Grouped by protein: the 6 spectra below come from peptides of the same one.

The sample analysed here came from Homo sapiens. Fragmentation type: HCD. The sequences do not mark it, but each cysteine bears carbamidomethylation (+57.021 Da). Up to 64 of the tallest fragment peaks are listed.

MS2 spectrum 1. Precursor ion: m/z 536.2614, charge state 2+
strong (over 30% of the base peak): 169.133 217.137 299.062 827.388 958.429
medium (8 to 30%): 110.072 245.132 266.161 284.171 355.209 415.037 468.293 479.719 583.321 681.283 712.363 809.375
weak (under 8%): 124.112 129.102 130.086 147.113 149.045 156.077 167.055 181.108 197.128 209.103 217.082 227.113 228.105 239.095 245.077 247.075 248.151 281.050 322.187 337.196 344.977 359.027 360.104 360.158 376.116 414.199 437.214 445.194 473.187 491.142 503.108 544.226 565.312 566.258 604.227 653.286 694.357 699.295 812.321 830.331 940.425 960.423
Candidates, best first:
- LMDEDIAHK | confident, 99%
Annotation:
- immonium H, 110.072
- y1-18, 129.102
- y1-17, 130.086
- y1, 147.113
- internal-AH-28, 181.108
- internal-AH, 209.103
- internal-DE-28, 217.082
- a2, 217.137
- internal-DE, 245.077
- b2, 245.132
- internal-MD, 247.075
- y2-18, 266.161
- y2, 284.171
- internal-IAH, 322.187
- y3-18, 337.196
- y3, 355.209
- internal-DED, 360.104
- b3, 360.158
- internal-MDE, 376.116
- y7^2, 414.199
- internal-DIAH, 437.214
- y4, 468.293
- internal-DEDI, 473.187
- y8^2, 479.719
- internal-MDED, 491.142
- y5-18, 565.312
- y5, 583.321
- b5, 604.227
- y6-18, 694.357
- b6-18, 699.295
- y6, 712.363
- y7-18, 809.375
- y7, 827.388
- y8-18, 940.425
- y8, 958.429

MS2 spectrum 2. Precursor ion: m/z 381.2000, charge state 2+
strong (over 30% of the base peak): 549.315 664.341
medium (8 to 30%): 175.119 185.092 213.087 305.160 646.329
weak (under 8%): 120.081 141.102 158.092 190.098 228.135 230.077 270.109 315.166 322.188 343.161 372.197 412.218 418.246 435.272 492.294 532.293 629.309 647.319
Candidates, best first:
- PN[+0.9840]GGLFR | confident, 99%
Annotation:
- immonium F, 120.081
- y1-17, 158.092
- y1, 175.119
- a2, 185.092
- b2, 213.087
- internal-GGL, 228.135
- internal-N[+0.9840]GG, 230.077
- b3, 270.109
- y2-17, 305.160
- y2, 322.188
- internal-N[+0.9840]GGL, 343.161
- p-18^2, 372.197
- y3-17, 418.246
- y3, 435.272
- y4, 492.294
- y5-17, 532.293
- y5, 549.315
- y6-17, 647.319
- y6, 664.341

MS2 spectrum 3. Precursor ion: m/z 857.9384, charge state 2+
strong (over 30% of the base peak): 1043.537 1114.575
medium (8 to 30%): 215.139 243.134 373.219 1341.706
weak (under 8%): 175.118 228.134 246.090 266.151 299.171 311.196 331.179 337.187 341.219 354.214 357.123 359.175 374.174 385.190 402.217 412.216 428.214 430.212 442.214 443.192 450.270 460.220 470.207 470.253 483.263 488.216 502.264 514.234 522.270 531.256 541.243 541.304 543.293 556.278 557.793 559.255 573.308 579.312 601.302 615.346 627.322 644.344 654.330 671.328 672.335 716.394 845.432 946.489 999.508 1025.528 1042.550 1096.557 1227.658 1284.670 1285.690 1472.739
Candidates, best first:
- LEMGGLAPTQ[+0.9840]TLEPTR | confident, 99%
Annotation:
- y1, 175.118
- a2, 215.139
- internal-GGL, 228.134
- b2, 243.134
- internal-MGG, 246.090
- internal-GGLA, 299.171
- internal-MGGL, 359.175
- y3, 373.219
- b3, 374.174
- a5, 460.220
- b5-18, 470.207
- b5, 488.216
- y4, 502.264
- y9^2, 522.270
- y10^2, 557.793
- a6, 573.308
- b6, 601.302
- y5, 615.346
- a7, 644.344
- b7-18, 654.330
- internal-PTQ[+0.9840]TLE, 671.328
- b7, 672.335
- y6, 716.394
- y7, 845.432
- y8, 946.489
- y9-18, 1025.528
- y9, 1043.537
- y10-18, 1096.557
- y10, 1114.575
- y11, 1227.658
- y12, 1284.670
- y13, 1341.706
- y14, 1472.739

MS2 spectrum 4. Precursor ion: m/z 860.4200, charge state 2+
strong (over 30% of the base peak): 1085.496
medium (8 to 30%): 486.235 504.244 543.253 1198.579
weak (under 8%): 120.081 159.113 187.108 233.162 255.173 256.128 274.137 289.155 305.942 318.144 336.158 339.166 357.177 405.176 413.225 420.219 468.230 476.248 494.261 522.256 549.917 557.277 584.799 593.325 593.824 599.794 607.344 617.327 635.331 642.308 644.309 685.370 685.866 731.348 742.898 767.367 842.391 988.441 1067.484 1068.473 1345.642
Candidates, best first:
- SVSTFLPEQSSHGTSR | confident, 99%
Annotation:
- immonium F, 120.081
- a2, 159.113
- b2, 187.108
- b3-18, 256.128
- b3, 274.137
- b4-18, 357.177
- y4, 420.219
- a5, 494.261
- b5-18, 504.244
- b5, 522.256
- y10^2, 543.253
- y5, 557.277
- y11^2, 599.794
- b6-18, 617.327
- y6, 644.309
- y7, 731.348
- y14^2, 767.367
- y9, 988.441
- y10-18, 1067.484
- y10-17, 1068.473
- y10, 1085.496
- y11, 1198.579
- y12, 1345.642

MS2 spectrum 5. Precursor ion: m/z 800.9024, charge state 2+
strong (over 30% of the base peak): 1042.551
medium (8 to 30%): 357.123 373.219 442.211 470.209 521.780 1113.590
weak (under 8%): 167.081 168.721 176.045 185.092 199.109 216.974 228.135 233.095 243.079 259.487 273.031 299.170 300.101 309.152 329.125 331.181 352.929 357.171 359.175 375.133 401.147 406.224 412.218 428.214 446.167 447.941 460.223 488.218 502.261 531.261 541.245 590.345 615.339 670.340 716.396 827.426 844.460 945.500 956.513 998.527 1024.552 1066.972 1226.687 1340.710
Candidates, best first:
- EMGGLAPTQTLEPTR | confident, 99%
Annotation:
- internal-PT, 199.109
- internal-GGL, 228.135
- a2, 233.095
- b2-18, 243.079
- internal-GGLA, 299.170
- b3-18, 300.101
- b4-18, 357.123
- internal-MGGL, 359.175
- y3, 373.219
- b4, 375.133
- internal-PTQT, 428.214
- a5, 460.223
- b5-18, 470.209
- b5, 488.218
- y4, 502.261
- y9^2, 521.780
- b6-18, 541.245
- y5, 615.339
- internal-PTQTLE, 670.340
- y6, 716.396
- y7-17, 827.426
- y7, 844.460
- y8, 945.500
- y9-18, 1024.552
- y9, 1042.551
- y10, 1113.590
- y11, 1226.687
- y13, 1340.710

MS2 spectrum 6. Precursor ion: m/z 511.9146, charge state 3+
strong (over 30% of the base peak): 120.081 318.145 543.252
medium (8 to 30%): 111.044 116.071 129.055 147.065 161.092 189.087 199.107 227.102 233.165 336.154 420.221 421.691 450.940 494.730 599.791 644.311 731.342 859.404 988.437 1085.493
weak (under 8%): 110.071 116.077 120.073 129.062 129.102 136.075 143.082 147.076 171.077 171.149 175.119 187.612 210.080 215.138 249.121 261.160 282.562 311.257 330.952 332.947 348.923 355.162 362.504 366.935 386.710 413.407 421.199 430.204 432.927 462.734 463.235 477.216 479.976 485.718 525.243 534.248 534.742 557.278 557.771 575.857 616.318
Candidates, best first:
- STFLPEQSSHGTSR | confident, 99%
Annotation:
- immonium H, 110.071
- immonium F, 120.081
- a2, 161.092
- b2-18, 171.077
- y1, 175.119
- b2, 189.087
- internal-PE-28, 199.107
- internal-PE, 227.102
- internal-FL-28, 233.165
- internal-TF, 249.121
- internal-FL, 261.160
- b3-18, 318.145
- b3, 336.154
- internal-PEQ, 355.162
- y4, 420.221
- y8-18^2, 421.199
- y8-17^2, 421.691
- y8^2, 430.204
- y9-18^2, 485.718
- y9^2, 494.730
- y10-18^2, 534.248
- y10-17^2, 534.742
- y10^2, 543.252
- y5, 557.278
- y11^2, 599.791
- y6, 644.311
- y7, 731.342
- y8, 859.404
- y9, 988.437
- y10, 1085.493

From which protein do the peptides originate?
Glutamate receptor ionotropic, delta-1 (GRID1, Q9ULK0).

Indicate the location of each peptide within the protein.
LMDEDIAHK (883-891), LEMGGLAPTQTLEPTR (903-918), EMGGLAPTQTLEPTR (904-918), SVSTFLPEQSSHGTSR (926-941), STFLPEQSSHGTSR (928-941), PNGGLFR (971-977).

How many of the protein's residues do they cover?
5% coverage, from 48 of 1009 residues.